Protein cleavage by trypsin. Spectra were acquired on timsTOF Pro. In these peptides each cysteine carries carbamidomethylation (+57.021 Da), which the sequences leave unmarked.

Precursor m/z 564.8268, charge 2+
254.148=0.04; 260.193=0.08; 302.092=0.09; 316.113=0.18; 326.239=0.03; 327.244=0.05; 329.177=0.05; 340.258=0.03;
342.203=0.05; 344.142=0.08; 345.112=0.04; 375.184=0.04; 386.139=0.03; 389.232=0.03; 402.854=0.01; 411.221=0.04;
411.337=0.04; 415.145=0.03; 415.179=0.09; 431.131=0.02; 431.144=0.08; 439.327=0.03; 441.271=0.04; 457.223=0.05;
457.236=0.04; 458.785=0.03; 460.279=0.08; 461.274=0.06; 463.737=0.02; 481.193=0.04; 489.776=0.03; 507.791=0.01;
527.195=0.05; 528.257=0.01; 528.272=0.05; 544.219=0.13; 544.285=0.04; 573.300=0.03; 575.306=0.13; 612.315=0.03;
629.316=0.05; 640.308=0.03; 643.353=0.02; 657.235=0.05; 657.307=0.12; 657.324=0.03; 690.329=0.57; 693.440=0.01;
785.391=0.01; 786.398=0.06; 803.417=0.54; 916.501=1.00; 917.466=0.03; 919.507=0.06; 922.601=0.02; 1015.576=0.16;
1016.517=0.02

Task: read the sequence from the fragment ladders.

The precursor at m/z 564.8268, charge 2+, has a neutral mass of 1127.639 Da.

The y ladder begins at 19.018 (water plus a proton) and is read from the C-terminus:
y2 260.193: +241.175 = a gap that may be K + L/I (this step gives no order)
y3 389.232: +129.039 = E
y4 460.279: +71.047 = A
y5 575.306: +115.027 = D
y6 690.329: +115.023 = D
y7 803.417: +113.088 = L/I
y8 916.501: +113.084 = L/I
y9 1015.576: +99.075 = V
MH+ minus the last y ion: 113.07 = L/I

b series read N-terminus first; origin at a proton (1.007):
b(n) 326.239: +325.232 = a gap of unknown composition
b(n) 439.327: +113.088 = L/I

That gives LVLLDDAE[241.175 Da]; these steps do not settle the rest. Read L as L or I.

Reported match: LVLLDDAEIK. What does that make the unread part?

241.175 Da is IK, whose residues add up to 241.179.
Peptide mass: 1127.644 Da (calculated).

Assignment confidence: 99%
Peak assignments: 260.193 y2; 316.113 int DAE; 326.239 b3; 342.203 int LLD; 389.232 y3; 431.144 int DDAE; 439.327 b4; 441.271 int VLLD; 460.279 y4; 575.306 y5; 690.329 y6; 785.391 y7-H2O; 786.398 y7-NH3; 803.417 y7; 916.501 y8; 1015.576 y9